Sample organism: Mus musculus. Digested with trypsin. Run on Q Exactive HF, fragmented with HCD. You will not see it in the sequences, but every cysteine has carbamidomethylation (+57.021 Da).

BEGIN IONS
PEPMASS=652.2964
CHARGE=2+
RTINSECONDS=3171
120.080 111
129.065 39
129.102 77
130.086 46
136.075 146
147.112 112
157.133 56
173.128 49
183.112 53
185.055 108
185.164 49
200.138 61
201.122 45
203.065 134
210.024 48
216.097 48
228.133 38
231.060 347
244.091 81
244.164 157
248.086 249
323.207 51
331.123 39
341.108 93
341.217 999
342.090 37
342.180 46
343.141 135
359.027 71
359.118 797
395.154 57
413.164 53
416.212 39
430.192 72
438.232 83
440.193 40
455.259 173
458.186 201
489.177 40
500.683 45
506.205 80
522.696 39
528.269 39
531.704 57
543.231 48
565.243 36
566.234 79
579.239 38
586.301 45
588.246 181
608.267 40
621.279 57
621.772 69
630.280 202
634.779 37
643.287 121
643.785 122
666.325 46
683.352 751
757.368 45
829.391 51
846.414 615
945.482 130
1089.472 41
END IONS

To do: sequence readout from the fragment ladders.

The neutral mass is 1302.578 Da for the 2+ precursor at m/z 652.2964.

The y-ion series, read from the C-terminus, with a start of 19.018 (water plus a proton):
y1 147.112: +128.094 = K
y2 244.164: +97.052 = P
y3 341.217: +97.053 = P
y4 455.259: +114.042 = N
y5 586.301: +131.042 = M
y6 683.352: +97.051 = P
y7 846.414: +163.062 = Y
y8 945.482: +99.068 = V
Spacing between the final y ion and MH+: 358.10 = an unassigned stretch

Take a proton (1.007) as the start and read the b series from the N-terminus:
b2 231.060: +230.053 = perhaps D + D
b3 359.118: +128.058 = Q
b4 458.186: +99.068 = V

These singly charged ions give only part of the sequence: <gap 230.053>QVYPMNPPK.

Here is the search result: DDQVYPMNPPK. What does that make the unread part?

DD weighs 230.054, for the gap of 230.053.
Total: 1302.591 Da calculated, 1302.578 Da from the precursor.

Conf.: 0.99
Fragment matches: y1-H2O 129.102; y1-NH3 130.086; Y immonium 136.075; y1 147.112; int QV-CO 200.138; a2 203.065; int DQ-CO 216.097; int QV 228.133; b2 231.060; int DQ 244.091; y2 244.164; y3-H2O 323.207; a3 331.123; b3-H2O 341.108; y3 341.217; b3-NH3 342.090; y6++ 342.180; int PMN 343.141; b3 359.118; a4 430.192; y4-NH3 438.232; int PMNP 440.193; y4 455.259; b4 458.186; int YPMN 506.205; y5 586.301; p-NH3++ 643.785; y6-NH3 666.325; y6 683.352; y7-NH3 829.391; y7 846.414; y8 945.482